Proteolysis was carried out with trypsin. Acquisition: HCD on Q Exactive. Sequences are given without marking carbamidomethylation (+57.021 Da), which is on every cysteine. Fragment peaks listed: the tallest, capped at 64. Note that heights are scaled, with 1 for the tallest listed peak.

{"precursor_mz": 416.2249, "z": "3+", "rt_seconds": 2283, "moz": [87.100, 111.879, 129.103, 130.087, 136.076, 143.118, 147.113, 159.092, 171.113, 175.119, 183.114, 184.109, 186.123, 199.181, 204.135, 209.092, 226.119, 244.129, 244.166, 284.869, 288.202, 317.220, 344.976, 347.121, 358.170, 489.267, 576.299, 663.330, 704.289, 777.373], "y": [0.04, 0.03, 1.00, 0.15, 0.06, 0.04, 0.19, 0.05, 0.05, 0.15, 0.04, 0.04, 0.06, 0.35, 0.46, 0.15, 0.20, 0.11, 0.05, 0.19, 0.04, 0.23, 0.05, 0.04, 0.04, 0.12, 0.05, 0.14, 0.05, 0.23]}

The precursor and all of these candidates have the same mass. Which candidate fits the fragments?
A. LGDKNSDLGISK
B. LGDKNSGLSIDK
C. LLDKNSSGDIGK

LLDKNSSGDIGK, choice C. Matched b and y ions: 2 for A, 2 for B and 7 for C.

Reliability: confident, 99%
Identified fragments: y1 at 147.113; y2 at 204.135; y3 at 317.220; y5 at 489.267; y6 at 576.299; y7 at 663.330; y8 at 777.373; y1-H2O at 129.103; y1-NH3 at 130.087; y2-H2O at 186.123; a2 at 199.181; internal IG-CO at 143.118; internal IG at 171.113; internal DK at 244.129; internal SSGD at 347.121; internal DKN at 358.170